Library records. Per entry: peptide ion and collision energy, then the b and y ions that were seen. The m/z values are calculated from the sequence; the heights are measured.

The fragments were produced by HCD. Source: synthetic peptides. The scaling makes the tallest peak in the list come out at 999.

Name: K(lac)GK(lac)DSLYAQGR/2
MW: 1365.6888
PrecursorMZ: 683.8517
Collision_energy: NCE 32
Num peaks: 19
175.119 999 y(1)
232.140 284 y(2)
258.145 438 b(2)
360.199 313 y(3)
431.236 513 y(4)
455.225 105 y(8)(2+)
458.261 614 b(3)
555.283 58 y(9)(2+)
568.285 56 b(9)(2+)
573.288 348 b(4)
594.299 579 y(5)
660.320 58 b(5)
773.404 44 b(6)
909.442 733 y(8)
936.467 58 b(7)
1007.504 4 b(8)
1109.559 338 y(9)
1166.580 302 y(10)
1192.584 5 b(10)

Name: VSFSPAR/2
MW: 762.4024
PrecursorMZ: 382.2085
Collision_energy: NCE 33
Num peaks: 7
175.119 520 y(1)
187.108 157 b(2)
246.156 37 y(2)
343.209 399 y(3)
430.241 490 y(4)
577.309 690 y(5)
664.341 999 y(6)

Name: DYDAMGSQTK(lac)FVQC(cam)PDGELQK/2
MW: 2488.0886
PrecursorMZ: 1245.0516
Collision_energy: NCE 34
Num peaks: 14
147.113 97 y(1)
275.171 163 y(2)
279.098 396 b(2)
388.255 273 y(3)
394.124 806 b(3)
465.162 330 b(4)
517.298 49 y(4)
574.320 547 y(5)
596.202 56 b(5)
653.224 69 b(6)
689.346 62 y(6)
740.256 60 b(7)
786.399 999 y(7)
969.362 47 b(9)

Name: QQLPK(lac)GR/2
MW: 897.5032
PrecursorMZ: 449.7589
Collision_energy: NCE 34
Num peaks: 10
175.119 283 y(1)
232.140 78 y(2)
257.124 67 b(2)
265.158 317 y(4)(2+)
321.700 28 y(5)(2+)
334.192 13 b(5)(2+)
432.257 103 y(3)
529.309 999 y(4)
642.393 359 y(5)
770.452 24 y(6)

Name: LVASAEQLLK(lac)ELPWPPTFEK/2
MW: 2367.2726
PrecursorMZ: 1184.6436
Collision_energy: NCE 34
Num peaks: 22
147.113 28 y(1)
213.160 59 b(2)
276.155 18 y(2)
284.197 26 b(3)
371.229 15 b(4)
423.224 41 y(3)
442.266 16 b(5)
524.271 19 y(4)
571.309 16 b(6)
621.324 98 y(5)
622.322 43 y(10)(2+)
684.393 16 b(12)(2+)
699.367 36 b(7)
718.377 999 y(6)
812.451 54 b(8)
904.456 34 y(7)
1001.509 150 y(8)
1114.593 71 y(9)
1243.636 37 y(10)
1443.752 29 y(11)
1556.836 15 y(12)
1669.920 14 y(13)

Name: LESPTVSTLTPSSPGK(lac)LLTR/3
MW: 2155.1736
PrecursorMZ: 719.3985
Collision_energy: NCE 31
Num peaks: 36
175.119 219 y(1)
243.134 606 b(2)
276.167 89 y(2)
330.166 147 b(3)
351.729 9 y(5)(2+)
380.240 9 y(6)(2+)
389.251 82 y(3)
427.219 4 b(4)
428.766 527 y(7)(2+)
472.282 140 y(8)(2+)
502.335 163 y(4)
515.798 14 y(9)(2+)
528.266 50 b(5)
564.325 502 y(10)(2+)
614.848 139 y(11)(2+)
627.335 111 b(6)
671.390 7 y(12)(2+)
702.451 117 y(5)
714.367 30 b(7)
759.472 155 y(6)
815.415 93 b(8)
856.525 841 y(7)
928.499 33 b(9)
943.557 256 y(8)
1029.546 39 b(10)
1030.589 239 y(9)
1126.599 3 b(11)
1127.642 999 y(10)
1213.631 6 b(12)
1228.690 93 y(11)
1300.663 12 b(13)
1341.774 5 y(12)
1442.821 12 y(13)
1454.737 3 b(15)
1529.853 11 y(14)
1628.922 3 y(15)

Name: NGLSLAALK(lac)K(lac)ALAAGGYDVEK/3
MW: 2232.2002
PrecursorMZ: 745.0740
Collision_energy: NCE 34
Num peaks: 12
147.113 393 y(1)
172.072 325 b(2)
276.155 231 y(2)
285.156 584 b(3)
375.224 179 y(3)
627.346 152 b(7)
710.336 191 y(6)
767.357 872 y(7)
838.394 999 y(8)
909.431 966 y(9)
1022.515 441 y(10)
1093.552 369 y(11)

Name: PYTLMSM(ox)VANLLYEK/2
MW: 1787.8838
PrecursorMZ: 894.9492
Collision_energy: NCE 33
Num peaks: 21
147.113 248 y(1)
261.123 757 b(2)
276.155 185 y(2)
362.171 999 b(3)
439.219 382 y(3)
475.255 219 b(4)
552.303 213 y(4)
606.296 92 b(5)
665.387 120 y(5)
779.430 170 y(6)
840.363 62 b(7)
850.467 299 y(7)
949.535 169 y(8)
1010.469 61 b(9)
1096.571 106 y(9)
1124.511 68 b(10)
1183.603 301 y(10)
1237.596 96 b(11)
1314.643 210 y(11)
1427.727 113 y(12)
1528.775 116 y(13)

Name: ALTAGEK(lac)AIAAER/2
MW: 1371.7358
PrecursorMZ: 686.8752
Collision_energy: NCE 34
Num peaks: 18
175.119 353 y(1)
185.128 311 b(2)
286.176 182 b(3)
304.162 77 y(2)
357.213 24 b(4)
375.199 139 y(3)
415.740 26 y(7)(2+)
446.236 416 y(4)
544.291 27 y(10)(2+)
559.320 295 y(5)
594.815 26 y(11)(2+)
630.357 569 y(6)
814.430 24 b(8)
830.473 401 y(7)
959.516 220 y(8)
1016.537 999 y(9)
1087.574 446 y(10)
1188.622 413 y(11)

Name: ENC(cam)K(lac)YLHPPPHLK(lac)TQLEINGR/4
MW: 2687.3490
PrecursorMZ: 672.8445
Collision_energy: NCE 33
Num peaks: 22
175.119 216 y(1)
232.140 66 y(2)
244.093 76 b(2)
346.183 232 y(3)
459.267 469 y(4)
557.977 28 y(14)(3+)
588.310 485 y(5)
603.664 60 y(15)(3+)
690.883 86 y(11)(2+)
695.713 60 y(17)(3+)
701.394 370 y(6)
739.410 162 y(12)(2+)
762.418 180 y(18)(3+)
787.936 414 y(13)(2+)
829.453 173 y(7)
836.462 999 y(14)(2+)
879.935 43 b(13)(2+)
930.500 407 y(8)
1130.616 171 y(9)
1243.700 99 y(10)
1477.812 123 y(12)
1574.865 39 y(13)

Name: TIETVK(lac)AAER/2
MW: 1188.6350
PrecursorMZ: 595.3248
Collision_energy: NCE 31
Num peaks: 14
175.119 999 y(1)
304.162 94 y(2)
344.182 159 b(3)
375.199 67 y(3)
408.229 16 b(7)(2+)
446.236 128 y(4)
544.298 7 b(5)
646.352 377 y(5)
745.420 75 y(6)
815.451 42 b(7)
846.468 178 y(7)
886.488 16 b(8)
975.511 364 y(8)
1088.595 25 y(9)

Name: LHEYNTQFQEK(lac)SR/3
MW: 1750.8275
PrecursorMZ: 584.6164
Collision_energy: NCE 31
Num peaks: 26
175.119 258 y(1)
231.637 26 y(3)(2+)
251.150 443 b(2)
262.151 366 y(2)
296.158 24 y(4)(2+)
360.188 52 y(5)(2+)
379.677 443 b(6)(2+)
380.193 367 b(3)
433.722 64 y(6)(2+)
443.706 18 b(7)(2+)
462.267 438 y(3)
517.241 98 b(8)(2+)
543.256 178 b(4)
581.270 33 b(9)(2+)
591.310 941 y(4)
605.297 16 y(9)(2+)
657.299 396 b(5)
719.368 999 y(5)
758.347 226 b(6)
866.437 974 y(6)
886.405 279 b(7)
994.495 56 y(7)
1033.474 84 b(8)
1095.543 2 y(8)
1161.532 6 b(9)
1209.586 6 y(9)

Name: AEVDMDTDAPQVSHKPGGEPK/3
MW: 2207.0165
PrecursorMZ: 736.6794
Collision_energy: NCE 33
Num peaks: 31
147.113 50 y(1)
187.108 51 y(3)(2+)
201.087 999 b(2)
244.129 19 y(5)(2+)
244.166 354 y(2)
300.155 72 b(3)
373.208 19 y(3)
415.182 126 b(4)
430.230 18 y(4)
468.749 15 y(9)(2+)
487.251 26 y(5)
546.223 22 b(5)
582.312 23 y(11)(2+)
584.304 521 y(6)
630.838 578 y(12)(2+)
666.357 422 y(13)(2+)
712.399 142 y(7)
723.870 149 y(14)(2+)
774.394 279 y(15)(2+)
831.908 379 y(16)(2+)
849.458 104 y(8)
897.428 246 y(17)(2+)
936.490 297 y(9)
954.941 380 y(18)(2+)
1004.476 170 y(19)(2+)
1035.558 120 y(10)
1163.617 45 y(11)
1260.670 489 y(12)
1331.707 52 y(13)
1446.734 28 y(14)
1547.781 20 y(15)